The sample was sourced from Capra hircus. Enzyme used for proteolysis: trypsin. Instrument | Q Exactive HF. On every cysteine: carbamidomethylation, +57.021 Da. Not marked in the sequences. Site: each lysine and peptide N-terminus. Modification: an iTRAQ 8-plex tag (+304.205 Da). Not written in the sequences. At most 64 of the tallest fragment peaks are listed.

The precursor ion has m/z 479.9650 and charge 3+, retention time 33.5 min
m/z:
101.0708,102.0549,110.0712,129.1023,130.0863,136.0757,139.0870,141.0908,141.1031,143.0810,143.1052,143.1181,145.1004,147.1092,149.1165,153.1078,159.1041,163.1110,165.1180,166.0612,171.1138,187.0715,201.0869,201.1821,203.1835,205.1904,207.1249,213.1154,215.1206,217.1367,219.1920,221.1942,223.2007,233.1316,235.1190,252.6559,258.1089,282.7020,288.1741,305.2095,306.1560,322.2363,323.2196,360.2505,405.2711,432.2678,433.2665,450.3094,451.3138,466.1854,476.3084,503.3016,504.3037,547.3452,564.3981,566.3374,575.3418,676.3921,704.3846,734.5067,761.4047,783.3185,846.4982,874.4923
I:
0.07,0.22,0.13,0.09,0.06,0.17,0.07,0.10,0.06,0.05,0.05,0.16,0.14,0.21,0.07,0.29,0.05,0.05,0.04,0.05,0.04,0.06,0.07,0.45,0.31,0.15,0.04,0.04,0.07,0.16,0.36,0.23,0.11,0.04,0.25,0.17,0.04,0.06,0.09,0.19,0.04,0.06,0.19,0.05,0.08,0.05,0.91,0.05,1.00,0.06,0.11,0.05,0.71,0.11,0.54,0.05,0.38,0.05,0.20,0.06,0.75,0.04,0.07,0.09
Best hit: QAAEGILK
Conf.: medium, 80%
Other possibilities: QAAEGIIK, very low, 15%
I/L variants: identical fragment masses.
Neutral mass: 1436.873 Da
Fragment ions under the best match:
101.0708,Imm-Q
102.0549,Imm-E
143.0810,int. AA
187.0715,int. EG
201.0869,int. AE
258.1089,int. AEG
282.7020,y(2)^2+
305.2095,whole tag
405.2711,a(1)
432.2678,y(5)^2+
433.2665,b(1)
451.3138,y(1)
476.3084,a(2)
504.3037,b(2)
547.3452,a(3)
564.3981,y(2)
575.3418,b(3)
676.3921,a(4)
704.3846,b(4)
734.5067,y(4)
761.4047,b(5)
846.4982,a(6)
874.4923,b(6)